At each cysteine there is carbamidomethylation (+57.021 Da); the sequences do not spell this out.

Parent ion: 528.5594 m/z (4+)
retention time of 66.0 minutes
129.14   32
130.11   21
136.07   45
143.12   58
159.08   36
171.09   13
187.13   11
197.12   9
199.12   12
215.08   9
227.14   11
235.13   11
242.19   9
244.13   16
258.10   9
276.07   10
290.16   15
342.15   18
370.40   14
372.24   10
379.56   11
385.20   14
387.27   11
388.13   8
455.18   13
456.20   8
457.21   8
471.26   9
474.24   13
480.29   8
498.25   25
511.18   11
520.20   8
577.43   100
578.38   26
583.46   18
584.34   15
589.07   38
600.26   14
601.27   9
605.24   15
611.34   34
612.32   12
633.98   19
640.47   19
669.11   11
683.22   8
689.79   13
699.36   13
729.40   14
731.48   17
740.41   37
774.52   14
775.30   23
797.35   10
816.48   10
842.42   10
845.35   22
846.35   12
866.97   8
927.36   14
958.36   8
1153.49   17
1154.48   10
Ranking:
* KIGAQIYALPEDLVEVKPK (99%)
Precursor mass error: +2.2 ppm; Intensity explained: 41%; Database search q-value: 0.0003; Protein match: Calponin-homology (CH) domain-containing protein (A0A913YPS9); Residues: 367-385; Protein's organism: Exaiptasia diaphana; Precursor neutral mass: 2110.208 Da
What each peak is:
m/z 129.14: y1-H2O
m/z 136.07: Imm-Y
m/z 242.19: b2
m/z 244.13: y2
m/z 372.24: y3
m/z 471.26: y4
m/z 480.29: b5-H2O or b9^2
m/z 498.25: b5
m/z 577.43: y10^2
m/z 600.26: y5
m/z 605.24: y16^3
m/z 611.34: b6
m/z 612.32: b6 M+1
m/z 633.98: y11^2
m/z 699.36: y6
m/z 774.52: b7
m/z 845.35: b8
m/z 846.35: b8 M+1
m/z 927.36: y8
m/z 958.36: b9
m/z 1153.49: y10
m/z 1154.48: y10 M+1

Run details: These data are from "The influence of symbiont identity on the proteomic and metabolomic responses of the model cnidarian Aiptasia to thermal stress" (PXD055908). Taxon: Exaiptasia diaphana. Sample conditions: material: host tissue fraction (symbionts removed). The sample was digested using trypsin. Instrument: Orbitrap Fusion Lumos (fragmentation by HCD). The fragment scans are low resolution (about ±0.5 m/z).